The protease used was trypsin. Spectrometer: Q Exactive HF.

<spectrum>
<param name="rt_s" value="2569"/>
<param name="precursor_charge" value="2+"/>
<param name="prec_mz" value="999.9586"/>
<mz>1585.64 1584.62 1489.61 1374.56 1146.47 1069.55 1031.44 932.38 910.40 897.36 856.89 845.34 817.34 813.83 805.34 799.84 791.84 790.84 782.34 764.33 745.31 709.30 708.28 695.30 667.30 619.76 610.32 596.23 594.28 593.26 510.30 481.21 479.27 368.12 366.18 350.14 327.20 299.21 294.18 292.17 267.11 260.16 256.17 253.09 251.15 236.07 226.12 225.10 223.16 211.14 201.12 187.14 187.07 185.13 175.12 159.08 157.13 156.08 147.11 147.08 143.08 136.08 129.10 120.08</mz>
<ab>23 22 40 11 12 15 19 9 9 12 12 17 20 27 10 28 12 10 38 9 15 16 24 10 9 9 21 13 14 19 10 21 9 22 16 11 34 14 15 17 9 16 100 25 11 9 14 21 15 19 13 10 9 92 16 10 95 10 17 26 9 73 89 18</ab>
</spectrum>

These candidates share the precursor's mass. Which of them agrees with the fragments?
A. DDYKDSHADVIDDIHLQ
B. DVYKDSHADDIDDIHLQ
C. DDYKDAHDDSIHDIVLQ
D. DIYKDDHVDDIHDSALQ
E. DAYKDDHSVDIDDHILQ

E, which is DAYKDDHSVDIDDHILQ.

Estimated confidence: 99%
Ion assignments:
ion	m/z
Imm-Y	136.08
y1	147.08
a2	159.08
b2	187.07
y2	260.16
int. DHI	366.18
int. DDH	368.12
int. IDDH	481.21
y4	510.30
b5	593.26
b6	708.28
b13^2	745.31
b14^2	813.83
a7	817.34
b7	845.34
b8	932.38
b9	1031.44
b10	1146.47
b12	1374.56
b13	1489.61